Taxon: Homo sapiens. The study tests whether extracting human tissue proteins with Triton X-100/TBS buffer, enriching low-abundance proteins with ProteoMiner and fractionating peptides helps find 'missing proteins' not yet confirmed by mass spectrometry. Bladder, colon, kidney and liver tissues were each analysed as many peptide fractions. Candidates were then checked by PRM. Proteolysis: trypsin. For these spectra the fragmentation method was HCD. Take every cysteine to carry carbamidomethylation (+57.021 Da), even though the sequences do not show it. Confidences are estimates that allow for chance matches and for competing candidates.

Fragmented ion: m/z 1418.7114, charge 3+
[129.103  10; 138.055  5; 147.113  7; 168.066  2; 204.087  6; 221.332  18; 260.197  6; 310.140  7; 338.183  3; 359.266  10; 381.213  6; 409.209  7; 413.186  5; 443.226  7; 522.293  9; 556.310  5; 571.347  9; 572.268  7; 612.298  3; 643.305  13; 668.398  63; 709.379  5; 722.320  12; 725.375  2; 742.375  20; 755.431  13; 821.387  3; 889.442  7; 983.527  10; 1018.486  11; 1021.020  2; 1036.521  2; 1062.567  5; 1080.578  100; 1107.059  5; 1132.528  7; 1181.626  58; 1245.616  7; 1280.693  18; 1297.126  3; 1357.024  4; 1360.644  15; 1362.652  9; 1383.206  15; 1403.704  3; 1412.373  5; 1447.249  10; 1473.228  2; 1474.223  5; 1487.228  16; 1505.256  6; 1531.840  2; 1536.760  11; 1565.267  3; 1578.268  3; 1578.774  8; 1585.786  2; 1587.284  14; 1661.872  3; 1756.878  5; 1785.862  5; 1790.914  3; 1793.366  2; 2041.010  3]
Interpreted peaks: y1-H2O (129.103) | y1 (147.113) | y2 (260.197) | int(PPD) (310.140) | int(HVT) (338.183) | y3 (359.266) | int(PPDV) (409.209) | int(PPMS) (413.186) | b4 (443.226) | int(PPDVL) (522.293) | y5 (571.347) | b5 (572.268) | int(PGETQV) (612.298) | b6 (643.305) | y6 (668.398) | y13²⁺ (709.379) | b7 (742.375) | y7 (755.431) | b8 (889.442) | y9 (983.527) | b9 (1018.486) | y18²⁺ (1021.020) | y10-H2O (1062.567) | y10 (1080.578) | b20²⁺ (1107.059) | b10 (1132.528) | y11 (1181.626) | b11 (1245.616) | y12 (1280.693) | b12 (1360.644) | y25²⁺ (1383.206) | p-H2O³⁺ (1412.373) | y26²⁺ (1447.249) | b26²⁺ (1487.228) | b27²⁺ (1536.760) | b28-H2O²⁺ (1578.268) | b28-NH3²⁺ (1578.774) | b14 (1585.786) | b28²⁺ (1587.284) | y15 (1661.872) | y16 (1790.914) | b32²⁺ (1793.366) | y18 (2041.010)
Sequence: ADKQEAVFENLDKPGETQVISYEMLHVTPPMSPPDVLK selected as M+1, 90%
PTMs: none
Formula: C189H298N46O61S2
Taxon: Homo sapiens